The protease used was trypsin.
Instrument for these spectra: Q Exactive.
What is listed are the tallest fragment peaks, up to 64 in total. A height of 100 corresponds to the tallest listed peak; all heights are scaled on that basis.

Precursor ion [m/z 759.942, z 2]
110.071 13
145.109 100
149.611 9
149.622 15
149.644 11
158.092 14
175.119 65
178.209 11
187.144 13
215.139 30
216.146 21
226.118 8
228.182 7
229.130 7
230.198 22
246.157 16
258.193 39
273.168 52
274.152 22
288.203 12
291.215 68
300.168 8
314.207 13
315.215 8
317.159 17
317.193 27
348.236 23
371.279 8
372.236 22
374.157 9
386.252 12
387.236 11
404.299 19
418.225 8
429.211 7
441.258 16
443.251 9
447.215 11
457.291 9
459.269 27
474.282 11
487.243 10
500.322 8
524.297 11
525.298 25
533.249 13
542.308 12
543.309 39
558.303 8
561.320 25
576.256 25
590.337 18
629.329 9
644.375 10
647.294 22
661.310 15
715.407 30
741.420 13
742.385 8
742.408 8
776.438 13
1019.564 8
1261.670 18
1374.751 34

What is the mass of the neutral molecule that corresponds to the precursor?
Computed: 1517.869 Da. Method: (m/z − 1.00728) × 2.

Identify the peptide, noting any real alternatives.
(+144.10)-LLESGVSVNQGK(+144.10)
Confidence: 99%
Alternative assignments: none

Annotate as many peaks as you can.
whole tag at 145.109; a(1) at 230.198; b(1) at 258.193; y(1) at 291.215; y(2) at 348.236; b(2) at 371.279; int SVNQ at 429.211; y(3)-NH3 at 459.269; b(3) at 500.322; y(4) at 590.337; b(5) at 644.375; y(6) at 776.438; y(9) at 1019.564

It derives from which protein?
Ankyrin repeat and SOCS box protein 9 (Asb9, Q91ZT8), residues 182 to 193.

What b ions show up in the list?
b1, b2, b3 and b5.

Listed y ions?
y1, y2, y4, y6 and y9.